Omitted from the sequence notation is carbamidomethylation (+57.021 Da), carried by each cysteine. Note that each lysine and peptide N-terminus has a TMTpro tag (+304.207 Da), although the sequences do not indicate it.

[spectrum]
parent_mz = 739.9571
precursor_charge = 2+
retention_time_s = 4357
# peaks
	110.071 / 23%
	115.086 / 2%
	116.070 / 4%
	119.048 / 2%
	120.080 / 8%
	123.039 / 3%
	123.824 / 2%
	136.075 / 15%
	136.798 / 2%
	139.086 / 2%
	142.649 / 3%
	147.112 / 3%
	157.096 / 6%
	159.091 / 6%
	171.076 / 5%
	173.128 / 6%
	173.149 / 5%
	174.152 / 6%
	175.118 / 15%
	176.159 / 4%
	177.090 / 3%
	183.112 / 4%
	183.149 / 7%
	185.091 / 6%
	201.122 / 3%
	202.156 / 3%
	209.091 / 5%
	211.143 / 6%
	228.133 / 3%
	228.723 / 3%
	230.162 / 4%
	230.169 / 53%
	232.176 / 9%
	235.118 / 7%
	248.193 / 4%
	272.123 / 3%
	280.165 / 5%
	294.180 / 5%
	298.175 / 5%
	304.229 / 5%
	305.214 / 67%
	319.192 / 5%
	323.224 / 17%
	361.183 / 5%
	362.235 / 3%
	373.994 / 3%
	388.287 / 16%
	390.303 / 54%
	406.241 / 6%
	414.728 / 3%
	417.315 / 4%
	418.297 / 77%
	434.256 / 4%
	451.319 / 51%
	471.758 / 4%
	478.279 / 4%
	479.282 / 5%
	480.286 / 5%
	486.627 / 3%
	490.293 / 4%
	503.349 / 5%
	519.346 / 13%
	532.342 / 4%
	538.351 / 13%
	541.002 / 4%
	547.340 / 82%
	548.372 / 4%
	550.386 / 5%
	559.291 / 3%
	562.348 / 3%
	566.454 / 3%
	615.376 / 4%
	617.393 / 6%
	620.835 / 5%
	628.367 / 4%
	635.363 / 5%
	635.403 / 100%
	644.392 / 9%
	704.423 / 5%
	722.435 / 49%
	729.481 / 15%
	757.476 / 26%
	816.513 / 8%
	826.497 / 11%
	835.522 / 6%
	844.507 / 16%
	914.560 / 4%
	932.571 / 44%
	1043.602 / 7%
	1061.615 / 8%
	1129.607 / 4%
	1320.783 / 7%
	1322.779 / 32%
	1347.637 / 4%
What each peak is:
y1 451.319
y2 538.351
y3 635.403
y4 722.435
y5 835.522
y6 932.571
y7 1061.615
b1 418.297
b2 547.340
b3 644.392
b4 757.476
b5 844.507
y3-H2O 617.393
y4-H2O 704.423
y6-H2O 914.560
y7-H2O 1043.602
b5-H2O 826.497
a1 390.303
a2 519.346
a4 729.481
a5 816.513
internal SP-CO 157.096
internal LS-CO 173.128
internal LS-H2O 183.112
internal PL-CO 183.149
internal SP 185.091
internal LS 201.122
internal PL 211.143
internal SPS 272.123
internal PLS-H2O 280.165
internal PLS 298.175
intact tag 305.214
Best match: IEPLSPSK
Probability: 0.99
Calculated mass: 1477.9001 Da
Precursor error: -0.3 ppm
Bonds covered: 7 of 7
Protein's organism: Mus musculus
Measured neutral mass: 1477.900 Da
Order not shown by the fragments: none

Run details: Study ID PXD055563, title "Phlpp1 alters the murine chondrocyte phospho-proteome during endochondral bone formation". The sample was prepared from Mus musculus. The sample: material: chondrocytes; extract: total protein (unenriched); fraction: 10. Enzymatic digestion was performed using trypsin. Acquisition was done on Orbitrap Fusion Lumos.